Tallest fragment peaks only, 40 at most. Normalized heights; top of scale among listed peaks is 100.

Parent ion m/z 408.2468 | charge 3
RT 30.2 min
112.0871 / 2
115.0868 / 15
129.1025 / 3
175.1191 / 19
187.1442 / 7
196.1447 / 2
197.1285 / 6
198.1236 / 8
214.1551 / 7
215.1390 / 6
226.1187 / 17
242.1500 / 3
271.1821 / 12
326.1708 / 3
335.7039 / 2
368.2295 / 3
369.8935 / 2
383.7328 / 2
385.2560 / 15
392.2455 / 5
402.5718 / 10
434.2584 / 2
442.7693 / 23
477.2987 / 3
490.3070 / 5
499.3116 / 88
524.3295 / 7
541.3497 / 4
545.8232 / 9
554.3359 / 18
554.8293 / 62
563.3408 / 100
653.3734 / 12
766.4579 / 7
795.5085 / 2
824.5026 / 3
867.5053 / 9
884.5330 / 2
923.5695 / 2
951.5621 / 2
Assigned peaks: {"175.1191": "y(1)", "385.2560": "y(3)", "271.1821": "y(4)++", "335.7039": "y(5)++", "392.2455": "y(6)++", "884.5330": "y(7)", "442.7693": "y(7)++", "499.3116": "y(8)++", "563.3408": "y(9)++", "226.1187": "b(2)", "368.2295": "y(3)-NH3", "524.3295": "y(4)-NH3", "653.3734": "y(5)-NH3", "766.4579": "y(6)-NH3", "383.7328": "y(6)-NH3++", "867.5053": "y(7)-NH3", "434.2584": "y(7)-NH3++", "490.3070": "y(8)-H2O++", "554.3359": "y(9)-H2O++", "554.8293": "y(9)-NH3++", "198.1236": "a(2)", "402.5718": "parent-NH3+++", "187.1442": "internal LT-CO", "197.1285": "internal LT-H2O", "214.1551": "internal QL-CO", "215.1390": "internal LT", "242.1500": "internal QL", "112.0871": "R-NH3 immonium"}
Putative peptide: PQLTLERPLR
Probability correct: 99%
Monoisotopic mass: 1221.7194 Da; Precursor mass error: -0.6 ppm; Intensity explained: 90%; Stretches of unproven order: P8-L9

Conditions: Tandem mass spectra were obtained by HCD. No biological sample was used; the peptides were synthesised.